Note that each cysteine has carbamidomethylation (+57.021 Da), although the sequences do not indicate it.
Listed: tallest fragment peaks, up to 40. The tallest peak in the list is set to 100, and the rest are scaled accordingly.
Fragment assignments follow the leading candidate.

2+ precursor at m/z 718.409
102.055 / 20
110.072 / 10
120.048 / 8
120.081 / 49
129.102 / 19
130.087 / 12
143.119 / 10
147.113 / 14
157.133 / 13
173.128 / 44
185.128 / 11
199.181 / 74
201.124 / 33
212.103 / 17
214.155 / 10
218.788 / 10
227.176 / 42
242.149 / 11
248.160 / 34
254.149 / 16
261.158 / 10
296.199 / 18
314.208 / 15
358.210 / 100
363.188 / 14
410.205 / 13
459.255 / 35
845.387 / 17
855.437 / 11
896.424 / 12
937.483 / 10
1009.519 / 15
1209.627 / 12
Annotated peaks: 120.081: Imm-F, 129.102: y_1-H2O, 130.087: y_1-NH3, 147.113: y_1, 173.128: int(IS-CO), 199.181: a_2, 201.124: int(IS), 227.176: b_2, 248.160: y_2, 261.158: int(LF), 296.199: b_3-H2O, 314.208: b_3, 363.188: y_3, 896.424: y_8, 1009.519: y_9, 1209.627: y_11
Candidate: LISILSADLFN[Deamidated]TK
Certainty: confident
Elemental formula: C66H110N14O21
Monoisotopic mass: 1434.7970 Da
Measured neutral mass: 1434.803 Da
Order not shown by the fragments: S6-F10

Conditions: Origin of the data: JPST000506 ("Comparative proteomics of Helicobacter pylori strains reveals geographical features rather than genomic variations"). The sample: organism: Helicobacter pylori. The proteins had been digested by trypsin.